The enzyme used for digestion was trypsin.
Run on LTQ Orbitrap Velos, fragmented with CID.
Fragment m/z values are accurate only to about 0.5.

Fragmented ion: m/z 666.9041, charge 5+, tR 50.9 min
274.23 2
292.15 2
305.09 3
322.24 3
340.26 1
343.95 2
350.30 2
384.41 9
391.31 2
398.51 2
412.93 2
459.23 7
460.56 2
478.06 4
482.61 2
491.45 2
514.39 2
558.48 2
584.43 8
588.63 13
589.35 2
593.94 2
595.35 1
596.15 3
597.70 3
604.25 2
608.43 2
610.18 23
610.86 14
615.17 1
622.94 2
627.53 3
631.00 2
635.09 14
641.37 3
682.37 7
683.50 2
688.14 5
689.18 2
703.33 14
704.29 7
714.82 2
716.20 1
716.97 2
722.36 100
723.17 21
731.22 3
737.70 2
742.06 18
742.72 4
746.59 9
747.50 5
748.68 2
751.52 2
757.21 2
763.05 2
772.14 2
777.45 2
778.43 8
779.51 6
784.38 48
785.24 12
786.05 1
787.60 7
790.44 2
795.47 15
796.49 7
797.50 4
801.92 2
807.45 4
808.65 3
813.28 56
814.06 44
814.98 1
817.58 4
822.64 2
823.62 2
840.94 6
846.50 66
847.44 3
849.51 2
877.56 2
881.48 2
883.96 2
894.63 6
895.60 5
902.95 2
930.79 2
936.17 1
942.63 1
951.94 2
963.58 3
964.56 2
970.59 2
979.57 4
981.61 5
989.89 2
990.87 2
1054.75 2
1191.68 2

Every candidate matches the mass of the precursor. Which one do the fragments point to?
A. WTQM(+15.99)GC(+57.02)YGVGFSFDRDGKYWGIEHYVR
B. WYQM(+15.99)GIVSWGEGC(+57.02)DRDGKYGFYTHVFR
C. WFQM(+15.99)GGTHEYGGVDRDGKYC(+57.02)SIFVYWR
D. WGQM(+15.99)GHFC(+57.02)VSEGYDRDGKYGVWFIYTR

The answer is B. Matched fragment ions of the b and y series: 9 for A, 26 for B, 13 for C and 5 for D.

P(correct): 99%
Fragment matches: y6 822.64; y17+++ 703.33; y18+++ 722.36; y19+++ 784.38; y20+++ 813.28; y21+++ 846.50; b2 350.30; b5 682.37; b6 795.47; b7 894.63; b8 981.61; b8-H2O 963.58; b6-NH3 or y19-H2O+++ 778.43; b5 13C 683.50; b6 13C 796.49; b8-H2O 13C 964.56